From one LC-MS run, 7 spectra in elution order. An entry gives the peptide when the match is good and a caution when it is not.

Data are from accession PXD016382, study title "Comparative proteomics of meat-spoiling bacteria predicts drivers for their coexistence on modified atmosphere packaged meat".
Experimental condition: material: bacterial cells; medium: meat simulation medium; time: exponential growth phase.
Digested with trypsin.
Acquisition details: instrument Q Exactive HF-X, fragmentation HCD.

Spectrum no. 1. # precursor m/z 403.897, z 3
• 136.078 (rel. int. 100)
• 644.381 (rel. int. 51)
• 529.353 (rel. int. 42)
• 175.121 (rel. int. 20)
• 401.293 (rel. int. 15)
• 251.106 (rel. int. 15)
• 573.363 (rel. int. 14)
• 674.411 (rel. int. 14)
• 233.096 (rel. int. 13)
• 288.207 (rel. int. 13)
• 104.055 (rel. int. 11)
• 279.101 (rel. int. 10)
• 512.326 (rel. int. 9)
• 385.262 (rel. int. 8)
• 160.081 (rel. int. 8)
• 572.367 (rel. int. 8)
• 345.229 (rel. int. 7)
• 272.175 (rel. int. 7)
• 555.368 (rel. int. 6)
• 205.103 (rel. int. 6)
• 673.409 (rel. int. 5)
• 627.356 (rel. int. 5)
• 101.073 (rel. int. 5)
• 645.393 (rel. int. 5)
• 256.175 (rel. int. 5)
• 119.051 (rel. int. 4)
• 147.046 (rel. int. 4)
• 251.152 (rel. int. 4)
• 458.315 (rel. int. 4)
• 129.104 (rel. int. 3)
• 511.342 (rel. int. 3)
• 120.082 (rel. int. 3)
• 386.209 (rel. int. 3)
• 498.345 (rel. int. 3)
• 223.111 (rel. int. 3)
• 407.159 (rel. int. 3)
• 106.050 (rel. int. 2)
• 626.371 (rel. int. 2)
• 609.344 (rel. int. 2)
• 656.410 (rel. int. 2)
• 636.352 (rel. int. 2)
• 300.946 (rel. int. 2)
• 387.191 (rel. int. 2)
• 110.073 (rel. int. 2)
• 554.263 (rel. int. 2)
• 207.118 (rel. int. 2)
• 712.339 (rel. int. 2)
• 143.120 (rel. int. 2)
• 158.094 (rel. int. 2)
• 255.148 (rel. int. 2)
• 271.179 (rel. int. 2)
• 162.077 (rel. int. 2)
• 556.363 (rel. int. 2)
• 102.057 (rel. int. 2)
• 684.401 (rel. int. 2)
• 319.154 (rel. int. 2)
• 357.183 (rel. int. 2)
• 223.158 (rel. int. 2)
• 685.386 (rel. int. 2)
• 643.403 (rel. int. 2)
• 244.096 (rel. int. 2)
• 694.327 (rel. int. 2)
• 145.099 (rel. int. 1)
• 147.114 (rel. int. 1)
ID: HLSSETGILPR
Certainty: good, 90%
Precursor neutral mass: 1208.669 Da
Matched peaks: 102.06 is immonium E, 110.07 is immonium H, 158.09 is y1-NH3, 175.12 is y1, 223.16 is a2, 251.15 is b2, 255.15 is y2-NH3, 272.18 is y2, 319.15 is b6-H2O^2+, 385.26 is y3, 498.35 is y4, 554.26 is b5, 555.37 is y5, 656.41 is y6, 694.33 is b7-H2O, 712.34 is b7

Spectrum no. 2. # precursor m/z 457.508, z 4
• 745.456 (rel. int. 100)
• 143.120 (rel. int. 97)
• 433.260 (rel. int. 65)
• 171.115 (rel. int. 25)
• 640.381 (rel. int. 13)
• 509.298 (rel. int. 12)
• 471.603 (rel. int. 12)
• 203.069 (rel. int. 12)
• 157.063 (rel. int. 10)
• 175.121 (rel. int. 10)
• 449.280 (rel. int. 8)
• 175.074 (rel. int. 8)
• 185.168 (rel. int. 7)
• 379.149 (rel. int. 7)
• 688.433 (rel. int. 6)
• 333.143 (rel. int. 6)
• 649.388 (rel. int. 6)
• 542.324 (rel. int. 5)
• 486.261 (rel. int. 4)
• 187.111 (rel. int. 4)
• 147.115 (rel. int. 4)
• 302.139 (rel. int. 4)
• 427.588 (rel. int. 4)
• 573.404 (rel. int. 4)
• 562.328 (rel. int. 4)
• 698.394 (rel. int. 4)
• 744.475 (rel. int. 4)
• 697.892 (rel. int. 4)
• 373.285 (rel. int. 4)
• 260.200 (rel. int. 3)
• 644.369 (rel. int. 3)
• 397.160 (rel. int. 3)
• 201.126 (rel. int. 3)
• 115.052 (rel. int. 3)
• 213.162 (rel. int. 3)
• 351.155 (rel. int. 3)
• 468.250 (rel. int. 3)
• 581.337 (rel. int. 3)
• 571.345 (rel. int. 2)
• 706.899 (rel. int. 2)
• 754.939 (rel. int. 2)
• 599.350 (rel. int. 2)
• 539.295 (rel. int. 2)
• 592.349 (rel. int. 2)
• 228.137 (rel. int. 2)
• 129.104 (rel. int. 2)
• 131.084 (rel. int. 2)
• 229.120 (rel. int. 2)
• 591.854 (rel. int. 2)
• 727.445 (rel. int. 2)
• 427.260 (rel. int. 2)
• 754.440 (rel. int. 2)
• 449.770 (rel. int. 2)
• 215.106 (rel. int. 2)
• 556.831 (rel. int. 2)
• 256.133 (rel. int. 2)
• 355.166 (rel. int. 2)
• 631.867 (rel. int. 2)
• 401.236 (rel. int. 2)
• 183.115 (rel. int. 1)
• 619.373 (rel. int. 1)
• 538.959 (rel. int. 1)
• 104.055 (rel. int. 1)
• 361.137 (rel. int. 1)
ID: SDVLDPALLRPGRFDR
Certainty: tentative, 40%
Alternative assignments: other, tentative, 60%
Precursor neutral mass: 1826.003 Da
Matched peaks: 175.07 is a2, 175.12 is y1, 203.07 is b2, 302.14 is b3, 433.26 is y11^3+, 471.60 is y12^3+, 509.30 is y13^3+, 542.32 is y14^3+, 556.83 is y9-NH3^2+, 591.85 is y10-H2O^2+, 592.35 is y10-NH3^2+, 640.38 is y11-H2O^2+, 649.39 is y11^2+, 697.89 is y12-H2O^2+, 698.39 is y12-NH3^2+, 706.90 is y12^2+, 754.44 is y13-H2O^2+, 754.94 is y13-H2O^2+ 13C

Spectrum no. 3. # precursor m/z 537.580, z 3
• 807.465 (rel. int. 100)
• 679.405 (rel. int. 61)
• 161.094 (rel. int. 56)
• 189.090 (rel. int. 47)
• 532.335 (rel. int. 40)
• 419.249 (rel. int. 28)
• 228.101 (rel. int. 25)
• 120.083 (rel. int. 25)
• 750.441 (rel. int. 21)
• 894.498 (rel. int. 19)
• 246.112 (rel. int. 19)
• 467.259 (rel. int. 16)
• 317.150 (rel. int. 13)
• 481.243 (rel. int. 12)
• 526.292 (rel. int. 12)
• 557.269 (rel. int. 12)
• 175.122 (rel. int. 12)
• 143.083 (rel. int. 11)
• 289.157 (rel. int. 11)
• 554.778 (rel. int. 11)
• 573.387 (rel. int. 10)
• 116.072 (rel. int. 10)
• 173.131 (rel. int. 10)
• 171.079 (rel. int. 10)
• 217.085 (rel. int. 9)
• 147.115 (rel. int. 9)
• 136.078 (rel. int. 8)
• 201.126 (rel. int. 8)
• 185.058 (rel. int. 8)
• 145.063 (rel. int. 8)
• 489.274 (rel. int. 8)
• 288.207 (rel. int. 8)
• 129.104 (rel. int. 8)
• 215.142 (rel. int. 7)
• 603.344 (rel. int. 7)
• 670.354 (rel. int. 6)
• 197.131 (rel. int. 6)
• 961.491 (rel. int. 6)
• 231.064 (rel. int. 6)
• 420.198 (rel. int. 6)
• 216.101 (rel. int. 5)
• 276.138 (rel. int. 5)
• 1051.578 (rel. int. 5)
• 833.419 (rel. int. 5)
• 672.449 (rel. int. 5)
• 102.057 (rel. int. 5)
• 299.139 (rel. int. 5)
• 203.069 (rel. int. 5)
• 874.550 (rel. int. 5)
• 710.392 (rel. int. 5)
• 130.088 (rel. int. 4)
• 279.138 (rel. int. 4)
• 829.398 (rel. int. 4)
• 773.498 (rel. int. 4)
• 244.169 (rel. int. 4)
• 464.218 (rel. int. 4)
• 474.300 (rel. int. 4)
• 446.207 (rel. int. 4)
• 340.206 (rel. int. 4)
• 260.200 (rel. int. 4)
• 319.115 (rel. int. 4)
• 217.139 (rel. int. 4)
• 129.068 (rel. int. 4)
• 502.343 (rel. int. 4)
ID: DDNSAFGAYLHMGGR
Certainty: good, 90%
Precursor neutral mass: 1609.718 Da
Matched peaks: 120.08 is immonium F, 136.08 is immonium Y, 175.12 is y1, 203.07 is a2, 231.06 is b2, 279.14 is y5^2+, 481.24 is y9^2+, 554.78 is y10^2+, 557.27 is y5, 670.35 is y6, 833.42 is y7

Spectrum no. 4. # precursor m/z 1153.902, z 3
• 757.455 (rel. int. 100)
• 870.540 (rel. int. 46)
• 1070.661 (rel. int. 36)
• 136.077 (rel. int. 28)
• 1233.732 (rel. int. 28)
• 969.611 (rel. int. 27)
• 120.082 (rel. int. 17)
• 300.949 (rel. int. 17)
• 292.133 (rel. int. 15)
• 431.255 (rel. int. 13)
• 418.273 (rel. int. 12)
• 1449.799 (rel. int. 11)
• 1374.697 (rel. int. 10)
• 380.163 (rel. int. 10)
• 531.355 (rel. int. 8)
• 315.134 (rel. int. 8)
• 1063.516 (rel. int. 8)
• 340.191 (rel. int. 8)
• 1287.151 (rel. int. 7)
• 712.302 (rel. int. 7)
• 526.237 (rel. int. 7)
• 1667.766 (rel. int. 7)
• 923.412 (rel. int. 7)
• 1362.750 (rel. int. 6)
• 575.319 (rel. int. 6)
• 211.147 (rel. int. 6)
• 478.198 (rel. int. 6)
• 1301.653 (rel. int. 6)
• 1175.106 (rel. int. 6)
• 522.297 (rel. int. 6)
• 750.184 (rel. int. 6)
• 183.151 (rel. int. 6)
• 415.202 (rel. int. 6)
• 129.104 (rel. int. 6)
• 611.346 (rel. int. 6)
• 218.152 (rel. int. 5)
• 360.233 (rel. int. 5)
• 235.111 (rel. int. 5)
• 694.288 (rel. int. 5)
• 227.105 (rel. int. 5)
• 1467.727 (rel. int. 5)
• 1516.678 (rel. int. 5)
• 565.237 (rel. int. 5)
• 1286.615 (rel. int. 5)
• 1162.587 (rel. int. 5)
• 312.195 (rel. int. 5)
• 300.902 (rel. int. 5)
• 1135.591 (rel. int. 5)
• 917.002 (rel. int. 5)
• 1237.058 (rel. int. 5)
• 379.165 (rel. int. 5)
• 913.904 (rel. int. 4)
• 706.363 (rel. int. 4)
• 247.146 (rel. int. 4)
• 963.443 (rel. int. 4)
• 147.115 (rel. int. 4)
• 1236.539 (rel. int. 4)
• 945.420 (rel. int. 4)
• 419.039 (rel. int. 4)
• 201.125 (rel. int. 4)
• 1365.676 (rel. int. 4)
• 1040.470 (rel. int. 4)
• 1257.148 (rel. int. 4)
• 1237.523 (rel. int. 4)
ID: FSYLGEPIYHYM[Oxidation]GTSTFSEYTVIPEISLAK
Certainty: good, 90%
Precursor neutral mass: 3458.684 Da
Matched peaks: 120.08 is immonium F, 129.10 is y1-H2O, 136.08 is immonium Y, 147.12 is y1, 183.15 is internal PI-CO, 201.13 is y2-NH3, 211.15 is internal PI, 218.15 is y2, 227.11 is internal EP, 235.11 is b2, 340.19 is internal EPI, 380.16 is b3-H2O, 418.27 is y4, 531.36 is y5, 611.35 is internal PEISLA, 757.46 is y7, 870.54 is y8, 923.41 is b16-H2O^2+, 969.61 is y9, 1040.47 is b18-H2O^2+, 1070.66 is y10, 1233.73 is y11, 1237.06 is b21-H2O^2+, 1449.80 is y13

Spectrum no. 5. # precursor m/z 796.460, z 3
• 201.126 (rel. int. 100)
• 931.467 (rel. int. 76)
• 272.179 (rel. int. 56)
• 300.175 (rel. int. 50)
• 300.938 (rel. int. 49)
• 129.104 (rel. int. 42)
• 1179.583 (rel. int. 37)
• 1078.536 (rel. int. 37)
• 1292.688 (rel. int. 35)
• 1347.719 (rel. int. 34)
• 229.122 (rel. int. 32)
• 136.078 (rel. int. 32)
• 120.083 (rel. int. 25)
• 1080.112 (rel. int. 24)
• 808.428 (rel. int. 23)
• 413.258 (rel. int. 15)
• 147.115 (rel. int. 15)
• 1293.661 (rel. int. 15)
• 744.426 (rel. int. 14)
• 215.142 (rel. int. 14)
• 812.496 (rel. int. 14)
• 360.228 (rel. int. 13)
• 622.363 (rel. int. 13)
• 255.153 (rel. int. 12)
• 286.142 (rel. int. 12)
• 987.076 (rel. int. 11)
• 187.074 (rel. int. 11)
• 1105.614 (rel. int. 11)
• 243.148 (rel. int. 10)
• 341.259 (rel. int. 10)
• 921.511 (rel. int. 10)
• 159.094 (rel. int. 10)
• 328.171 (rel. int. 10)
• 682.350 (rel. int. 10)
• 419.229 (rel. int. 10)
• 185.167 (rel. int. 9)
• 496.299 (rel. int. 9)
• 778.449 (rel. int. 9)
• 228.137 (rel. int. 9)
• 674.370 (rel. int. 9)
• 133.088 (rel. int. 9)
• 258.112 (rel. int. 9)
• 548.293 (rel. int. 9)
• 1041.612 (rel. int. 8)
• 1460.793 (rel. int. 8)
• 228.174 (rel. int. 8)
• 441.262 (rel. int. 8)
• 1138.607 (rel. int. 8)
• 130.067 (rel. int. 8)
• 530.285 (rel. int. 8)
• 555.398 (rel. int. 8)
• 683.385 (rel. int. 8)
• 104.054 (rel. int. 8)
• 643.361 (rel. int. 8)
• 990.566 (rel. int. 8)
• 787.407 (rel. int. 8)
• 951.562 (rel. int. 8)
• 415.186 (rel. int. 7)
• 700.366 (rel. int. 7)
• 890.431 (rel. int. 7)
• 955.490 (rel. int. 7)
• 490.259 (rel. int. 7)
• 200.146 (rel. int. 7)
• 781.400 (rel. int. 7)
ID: DIGEATIVKIPLSELGEYVNKV
Certainty: good, 90%
Precursor neutral mass: 2386.358 Da
Matched peaks: 136.08 is immonium Y, 201.13 is a2, 228.17 is y2-H2O, 229.12 is b2, 258.11 is internal GEA, 286.14 is b3, 341.26 is internal IVK, 360.23 is y3, 415.19 is b4, 622.36 is y5, 674.37 is y12^2+, 682.35 is b7-H2O, 700.37 is b7, 808.43 is y7, 921.51 is y8, 951.56 is y17^2+, 987.08 is y18^2+, 1080.11 is y20^2+, 1347.72 is y12
Probably co-isolated: WLLTFPMNVDVEK, charge 2, m/z 796.43; its peaks: 147.12 is y1, 300.18 is b2, 413.26 is b3, 931.47 is y8, 1078.54 is y9, 1179.58 is y10

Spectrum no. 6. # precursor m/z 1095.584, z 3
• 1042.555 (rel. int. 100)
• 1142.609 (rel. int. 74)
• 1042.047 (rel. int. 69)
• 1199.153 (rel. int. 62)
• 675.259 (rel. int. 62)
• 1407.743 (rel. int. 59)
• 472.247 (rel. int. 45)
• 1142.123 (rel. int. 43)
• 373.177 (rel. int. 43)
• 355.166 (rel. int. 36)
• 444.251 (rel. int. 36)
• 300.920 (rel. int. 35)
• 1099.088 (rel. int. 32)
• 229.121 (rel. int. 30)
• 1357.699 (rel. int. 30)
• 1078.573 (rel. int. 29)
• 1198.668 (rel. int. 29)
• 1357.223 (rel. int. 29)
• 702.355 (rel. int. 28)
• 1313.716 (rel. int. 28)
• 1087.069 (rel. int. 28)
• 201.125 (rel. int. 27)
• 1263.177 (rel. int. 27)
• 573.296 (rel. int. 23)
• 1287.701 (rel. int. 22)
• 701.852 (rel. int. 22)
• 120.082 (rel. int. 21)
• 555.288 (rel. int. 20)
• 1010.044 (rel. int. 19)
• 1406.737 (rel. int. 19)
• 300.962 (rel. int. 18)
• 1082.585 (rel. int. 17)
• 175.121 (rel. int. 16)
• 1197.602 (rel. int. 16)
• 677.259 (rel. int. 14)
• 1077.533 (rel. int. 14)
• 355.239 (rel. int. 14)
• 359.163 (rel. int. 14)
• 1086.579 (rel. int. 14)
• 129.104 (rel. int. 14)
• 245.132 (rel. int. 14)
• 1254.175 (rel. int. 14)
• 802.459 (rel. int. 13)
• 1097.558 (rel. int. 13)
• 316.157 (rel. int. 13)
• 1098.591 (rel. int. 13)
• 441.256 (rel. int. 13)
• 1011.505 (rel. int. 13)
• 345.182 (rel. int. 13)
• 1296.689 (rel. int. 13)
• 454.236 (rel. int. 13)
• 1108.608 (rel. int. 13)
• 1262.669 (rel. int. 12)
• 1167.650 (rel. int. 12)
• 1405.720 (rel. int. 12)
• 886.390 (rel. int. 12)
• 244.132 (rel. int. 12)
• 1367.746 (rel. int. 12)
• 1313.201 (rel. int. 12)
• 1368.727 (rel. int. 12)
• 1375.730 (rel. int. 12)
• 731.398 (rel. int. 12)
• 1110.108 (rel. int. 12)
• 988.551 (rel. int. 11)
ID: DLSGVTSTQISLPFITAGEAGPLHLEM[Oxidation]NLTR
Certainty: good, 90%
Precursor neutral mass: 3283.730 Da
Matched peaks: 120.08 is immonium F, 175.12 is y1, 201.13 is a2, 229.12 is b2, 244.13 is internal SGV, 316.16 is b3, 345.18 is a4, 355.17 is b4-H2O, 359.16 is internal TAGE, 373.18 is b4, 444.25 is a5, 454.24 is b5-H2O, 472.25 is b5, 555.29 is b6-H2O, 573.30 is b6, 1010.04 is y19-CH4SO^2+, 1042.05 is y19^2+, 1042.56 is y19^2+ 13C, 1098.59 is y20^2+, 1099.09 is y20^2+ 13C, 1142.61 is y9, 1254.18 is y23-NH3^2+, 1262.67 is y23^2+, 1263.18 is y23^2+ 13C, 1296.69 is y11, 1313.20 is y24^2+

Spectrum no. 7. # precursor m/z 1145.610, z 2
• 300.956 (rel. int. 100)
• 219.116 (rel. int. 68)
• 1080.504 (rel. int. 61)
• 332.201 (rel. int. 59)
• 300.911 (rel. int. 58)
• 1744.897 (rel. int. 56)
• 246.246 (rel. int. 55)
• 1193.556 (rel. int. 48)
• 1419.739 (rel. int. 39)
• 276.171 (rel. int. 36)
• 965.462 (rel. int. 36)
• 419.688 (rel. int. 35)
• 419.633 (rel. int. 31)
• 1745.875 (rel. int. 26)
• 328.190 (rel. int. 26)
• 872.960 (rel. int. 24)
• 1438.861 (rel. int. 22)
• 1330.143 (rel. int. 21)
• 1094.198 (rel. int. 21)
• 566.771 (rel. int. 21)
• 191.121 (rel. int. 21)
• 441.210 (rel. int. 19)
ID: AFLVDPEVLILDEATSSVDTR
Certainty: good, 90%
Precursor neutral mass: 2289.205 Da
Matched peaks: 191.12 is a2, 219.12 is b2, 276.17 is y2, 328.19 is internal LVD, 332.20 is b3, 872.96 is y16^2+, 965.46 is y9, 1080.50 is y10, 1193.56 is y11, 1419.74 is y13, 1744.90 is y16